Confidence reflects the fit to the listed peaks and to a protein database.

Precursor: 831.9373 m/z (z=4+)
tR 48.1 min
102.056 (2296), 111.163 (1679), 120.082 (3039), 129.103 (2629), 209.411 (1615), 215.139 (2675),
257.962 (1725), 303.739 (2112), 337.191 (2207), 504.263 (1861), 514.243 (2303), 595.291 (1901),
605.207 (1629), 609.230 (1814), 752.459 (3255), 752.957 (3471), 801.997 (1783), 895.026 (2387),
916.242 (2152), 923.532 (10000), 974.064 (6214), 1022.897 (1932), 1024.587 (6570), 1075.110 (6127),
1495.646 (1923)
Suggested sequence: ELGMTGEETDITTTGGEVLGVILRDGKTYLR (prob. 60%); else other (prob. 40%)
Fragment annotation: a1 102.056 | a2 215.139 | y13^2+ 752.459 | y13^2+ M+1 752.957 | y14^2+ 801.997 | y16^2+ 895.026 | y17^2+ 923.532 | y18^2+ 974.064 | y19^2+ 1024.587 | y20^2+ 1075.110

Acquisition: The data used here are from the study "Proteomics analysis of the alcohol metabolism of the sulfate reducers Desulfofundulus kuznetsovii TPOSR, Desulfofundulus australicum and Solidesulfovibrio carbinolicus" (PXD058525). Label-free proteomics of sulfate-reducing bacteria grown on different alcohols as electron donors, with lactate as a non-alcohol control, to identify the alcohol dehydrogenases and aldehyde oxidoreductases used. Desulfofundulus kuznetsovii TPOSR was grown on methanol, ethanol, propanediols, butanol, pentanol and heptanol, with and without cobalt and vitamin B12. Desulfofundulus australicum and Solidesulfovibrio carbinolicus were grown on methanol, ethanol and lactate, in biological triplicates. Sample details: material: cells; genotype: wild type; treatment: electron donor: ethanol; dose: 20 mM; medium: sulfate basal medium with cobalt and vitamin B12; time: mid-exponential phase. The protein sample was treated with trypsin for digestion. Run on Orbitrap Exploris 480, fragmented with HCD.